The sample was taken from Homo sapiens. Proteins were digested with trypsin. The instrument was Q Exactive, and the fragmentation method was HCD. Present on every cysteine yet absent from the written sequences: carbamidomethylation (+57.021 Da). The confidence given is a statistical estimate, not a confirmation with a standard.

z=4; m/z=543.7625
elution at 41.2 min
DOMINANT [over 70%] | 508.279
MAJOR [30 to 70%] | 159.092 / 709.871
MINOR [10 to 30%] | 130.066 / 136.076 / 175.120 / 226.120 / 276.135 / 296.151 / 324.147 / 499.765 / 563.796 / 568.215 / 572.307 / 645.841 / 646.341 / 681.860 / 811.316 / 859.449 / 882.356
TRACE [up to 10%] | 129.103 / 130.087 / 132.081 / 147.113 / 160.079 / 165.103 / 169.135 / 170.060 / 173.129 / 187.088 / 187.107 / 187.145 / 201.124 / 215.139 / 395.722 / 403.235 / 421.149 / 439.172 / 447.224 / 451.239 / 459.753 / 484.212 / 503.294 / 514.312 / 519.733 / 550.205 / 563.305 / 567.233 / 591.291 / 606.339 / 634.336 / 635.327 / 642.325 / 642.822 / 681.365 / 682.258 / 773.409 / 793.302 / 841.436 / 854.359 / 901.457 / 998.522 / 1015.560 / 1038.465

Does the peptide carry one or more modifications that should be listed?
Yes, it is modified: deamidation on N3.

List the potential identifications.
HWN[Deamidated]EWGAFQPQMQSLRR, probability 99%

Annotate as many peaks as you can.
{"175.120": "y_1", "395.722": "y_6^2+", "459.753": "y_7^2+", "1015.560": "y_8", "508.279": "y_8^2+", "572.307": "y_9^2+", "645.841": "y_10^2+", "681.365": "y_11^2+", "709.871": "y_12^2+", "324.147": "b_2", "439.172": "b_3", "568.215": "b_4", "811.316": "b_6", "882.356": "b_7", "514.312": "y_4-NH3", "773.409": "y_6-NH3", "451.239": "y_7-NH3^2+", "998.522": "y_8-NH3", "499.765": "y_8-NH3^2+", "563.305": "y_9-H2O^2+", "563.796": "y_9-NH3^2+", "550.205": "b_4-H2O", "793.302": "b_6-H2O", "296.151": "a_2", "854.359": "a_7", "173.129": "int(SL-CO)", "201.124": "int(SL)", "226.120": "int(QP)", "276.135": "int(FQ)", "159.092": "W immonium", "646.341": "y_10^2+ isotope"}

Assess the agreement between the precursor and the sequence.
Against the calculated m/z of 543.7603, the error is +4.1 ppm.

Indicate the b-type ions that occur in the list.
b2, b3, b4, b6 and b7.